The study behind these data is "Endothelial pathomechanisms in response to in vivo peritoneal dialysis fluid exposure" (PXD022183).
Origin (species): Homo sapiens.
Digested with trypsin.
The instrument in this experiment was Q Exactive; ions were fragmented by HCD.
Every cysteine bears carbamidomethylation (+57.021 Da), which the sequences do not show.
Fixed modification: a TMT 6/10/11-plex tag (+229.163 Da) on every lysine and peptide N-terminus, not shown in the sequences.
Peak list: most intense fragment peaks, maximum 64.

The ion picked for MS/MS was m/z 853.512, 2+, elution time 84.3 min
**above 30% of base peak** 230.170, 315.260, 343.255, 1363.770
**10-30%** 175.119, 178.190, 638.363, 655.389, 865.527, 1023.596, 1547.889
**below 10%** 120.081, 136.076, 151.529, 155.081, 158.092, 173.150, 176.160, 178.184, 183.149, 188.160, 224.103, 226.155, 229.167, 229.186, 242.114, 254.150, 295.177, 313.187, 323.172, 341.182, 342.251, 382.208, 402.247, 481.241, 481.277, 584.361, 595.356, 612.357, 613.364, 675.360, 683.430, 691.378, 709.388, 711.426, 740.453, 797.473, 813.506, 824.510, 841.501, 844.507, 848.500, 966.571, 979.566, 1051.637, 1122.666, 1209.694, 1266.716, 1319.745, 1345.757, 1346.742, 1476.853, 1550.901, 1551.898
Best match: LPGSVGTPLPGVQVR
Assignment confidence: almost certain, 99%
Formula: C74[13C]4H133N20[15N]O21 | Explained intensity: 75% | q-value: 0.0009 | Protein match: Malonate--CoA ligase ACSF3, mitochondrial (ACSF3, Q4G176) | Residues the ladder does not order: P8-L9, P10-V12, Q13-V14
Labelled peaks: {"155.081": "PG internal", "158.092": "y1-NH3", "175.119": "y1", "224.103": "PGS-H2O internal", "230.170": "tag ion", "242.114": "PGS internal", "254.150": "PGV internal", "315.260": "a1", "341.182": "PGSV internal", "343.255": "b1", "382.208": "PGVQ internal", "402.247": "y3", "481.277": "PGVQV internal", "584.361": "b4", "638.363": "y6-NH3", "655.389": "y6", "683.430": "b5", "740.453": "b6", "813.506": "a7", "841.501": "b7", "844.507": "precursor-H2O++", "848.500": "y8-NH3", "865.527": "y8", "966.571": "y9", "1023.596": "y10", "1051.637": "b9", "1122.666": "y11", "1209.694": "y12", "1266.716": "y13", "1345.757": "y14-H2O", "1346.742": "y14-NH3", "1363.770": "y14"}